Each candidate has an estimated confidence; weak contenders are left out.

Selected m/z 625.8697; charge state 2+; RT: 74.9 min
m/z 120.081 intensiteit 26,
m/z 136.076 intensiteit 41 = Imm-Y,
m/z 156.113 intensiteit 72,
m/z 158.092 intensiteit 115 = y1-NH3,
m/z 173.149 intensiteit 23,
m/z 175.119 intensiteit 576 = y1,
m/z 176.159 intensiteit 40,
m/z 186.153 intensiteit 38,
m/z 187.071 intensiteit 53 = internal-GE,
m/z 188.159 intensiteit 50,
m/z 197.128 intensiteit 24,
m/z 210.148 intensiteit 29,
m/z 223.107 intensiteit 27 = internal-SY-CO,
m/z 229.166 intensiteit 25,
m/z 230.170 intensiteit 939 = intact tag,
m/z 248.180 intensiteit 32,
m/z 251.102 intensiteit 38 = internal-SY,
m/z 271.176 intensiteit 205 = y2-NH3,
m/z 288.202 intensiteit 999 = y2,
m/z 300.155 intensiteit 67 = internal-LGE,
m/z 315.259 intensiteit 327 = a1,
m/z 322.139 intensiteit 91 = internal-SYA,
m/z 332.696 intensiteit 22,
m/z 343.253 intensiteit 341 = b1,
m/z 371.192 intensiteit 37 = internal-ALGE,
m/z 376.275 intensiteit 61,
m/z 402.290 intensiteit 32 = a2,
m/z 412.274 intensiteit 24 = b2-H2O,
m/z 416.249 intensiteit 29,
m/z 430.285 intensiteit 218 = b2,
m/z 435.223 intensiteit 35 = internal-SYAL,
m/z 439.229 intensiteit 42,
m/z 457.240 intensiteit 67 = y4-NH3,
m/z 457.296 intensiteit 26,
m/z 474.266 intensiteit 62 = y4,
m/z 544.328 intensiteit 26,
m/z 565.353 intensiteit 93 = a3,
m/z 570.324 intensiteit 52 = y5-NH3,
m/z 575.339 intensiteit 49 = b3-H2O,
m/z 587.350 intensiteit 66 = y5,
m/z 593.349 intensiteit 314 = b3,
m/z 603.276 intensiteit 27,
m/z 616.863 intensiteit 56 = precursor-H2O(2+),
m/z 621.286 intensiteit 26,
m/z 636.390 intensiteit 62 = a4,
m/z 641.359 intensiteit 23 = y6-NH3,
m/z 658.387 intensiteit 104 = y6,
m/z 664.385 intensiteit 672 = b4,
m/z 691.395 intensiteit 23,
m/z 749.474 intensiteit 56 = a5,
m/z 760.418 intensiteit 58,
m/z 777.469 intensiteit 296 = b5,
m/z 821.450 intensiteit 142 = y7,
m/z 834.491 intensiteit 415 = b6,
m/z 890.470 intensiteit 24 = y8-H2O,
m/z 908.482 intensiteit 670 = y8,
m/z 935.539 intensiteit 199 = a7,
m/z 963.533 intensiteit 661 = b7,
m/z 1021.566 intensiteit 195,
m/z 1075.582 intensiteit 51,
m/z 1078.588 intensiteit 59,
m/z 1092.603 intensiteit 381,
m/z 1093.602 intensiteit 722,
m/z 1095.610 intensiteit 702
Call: [+229.1629]-ISYALGEIR (prob. 99%)
Mods: a TMT 6/10/11-plex tag on the N-terminus; Chemical formula: C54[13C]4H96N13[15N]O16; Calculated mass: 1249.7233 Da; Explained intensity: 75%; Backbone bonds with an ion: 8 of 8; Protein: QKR58E-1 (qkr58E-1, O44435); Location: 201-209

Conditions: Organism: Drosophila melanogaster. The sample: run type: fraction series; strain: w1118; material: thorax (skeletal muscle), male; mixed conditions: age 1 week and 8 weeks; fraction: 2. Digest: trypsin. Instrument used: Orbitrap Fusion. Fragmentation used: HCD.